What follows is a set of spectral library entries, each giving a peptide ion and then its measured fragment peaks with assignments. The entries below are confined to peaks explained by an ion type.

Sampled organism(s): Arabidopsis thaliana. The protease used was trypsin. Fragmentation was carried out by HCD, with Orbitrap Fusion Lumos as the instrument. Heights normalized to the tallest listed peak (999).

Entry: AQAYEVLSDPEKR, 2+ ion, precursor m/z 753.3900
- 136.076 (860) (immonium Y)
- 175.118 (828) (y1)
- 200.102 (747) (b2)
- 271.140 (447) (b3)
- 529.309 (999) (y4)
- 731.368 (401) (y6)
- 844.448 (462) (y7)
- 1072.554 (610) (y9)
- 1235.624 (538) (y10)
- 1306.641 (432) (y11)
Conf.: probable

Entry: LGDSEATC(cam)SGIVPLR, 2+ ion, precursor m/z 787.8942
- 143.117 (89) (a2)
- 171.112 (94) (b2)
- 175.118 (343) (y1)
- 217.082 (139) (internal SE)
- 286.140 (179) (b3)
- 355.158 (100) (b4-H2O)
- 368.231 (139) (y3-NH3)
- 373.170 (104) (b4)
- 385.256 (999) (y3)
- 484.324 (279) (y4)
- 654.420 (205) (y6)
- 741.460 (349) (y7)
- 901.489 (555) (y8)
- 1002.536 (633) (y9)
- 1073.569 (615) (y10)
- 1202.615 (237) (y11)
Conf.: confident

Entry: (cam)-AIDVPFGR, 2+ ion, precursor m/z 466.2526
- 112.087 (31) (immonium R-NH3)
- 120.081 (348) (immonium F)
- 129.066 (23) (b1)
- 158.092 (37) (y1-NH3)
- 175.118 (209) (y1)
- 214.154 (999) (a2)
- 215.113 (28) (y2-NH3)
- 238.635 (31) (y4(2+))
- 242.149 (122) (b2)
- 357.176 (217) (b3)
- 362.181 (32) (y3-NH3)
- 379.211 (38) (y3)
- 459.234 (212) (y4-NH3)
- 476.261 (674) (y4)
- 575.328 (709) (y5)
- 690.355 (880) (y6)
- 803.440 (103) (y7)
Conf.: probable

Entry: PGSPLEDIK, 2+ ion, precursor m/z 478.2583
- 127.086 (210) (a2)
- 129.102 (528) (y1-H2O)
- 130.086 (234) (y1-NH3)
- 147.112 (607) (y1)
- 155.081 (831) (b2)
- 157.097 (62) (internal SP-CO)
- 167.081 (37) (internal SP-H2O)
- 183.149 (187) (internal PL-CO)
- 185.091 (73) (internal SP)
- 211.144 (233) (internal PL)
- 214.118 (91) (a3)
- 224.102 (55) (b3-H2O)
- 242.113 (488) (b3)
- 242.187 (85) (y2-H2O)
- 245.078 (56) (internal ED)
- 260.197 (903) (y2)
- 280.165 (116) (internal SPL-H2O)
- 298.176 (61) (internal SPL)
- 321.156 (34) (b4-H2O)
- 340.186 (244) (internal PLE)
- 355.197 (48) (internal GSPL)
- 357.705 (92) (y6(2+))
- 358.160 (104) (internal LED)
- 375.224 (233) (y3)
- 392.214 (62) (y7-H2O(2+))
- 424.256 (75) (a5)
- 452.251 (81) (b5)
- 455.214 (999) (internal PLED)
- 486.258 (75) (y4-H2O)
- 504.267 (192) (y4)
- 568.298 (101) (internal PLEDI)
- 617.350 (123) (y5)
- 678.311 (82) (b7-H2O)
- 696.318 (233) (b7)
- 714.403 (663) (y6)
- 801.432 (270) (y7)
- 858.455 (725) (y8)
Conf.: confident

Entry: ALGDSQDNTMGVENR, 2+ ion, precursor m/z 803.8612
- 157.134 (877) (a2)
- 175.119 (608) (y1)
- 289.164 (816) (y2)
- 574.298 (999) (y5)
- 705.339 (601) (y6)
- 806.386 (530) (y7)
- 920.432 (637) (y8)
- 1035.457 (737) (y9)
- 1163.513 (715) (y10)
- 1422.581 (563) (y13)
Conf.: confident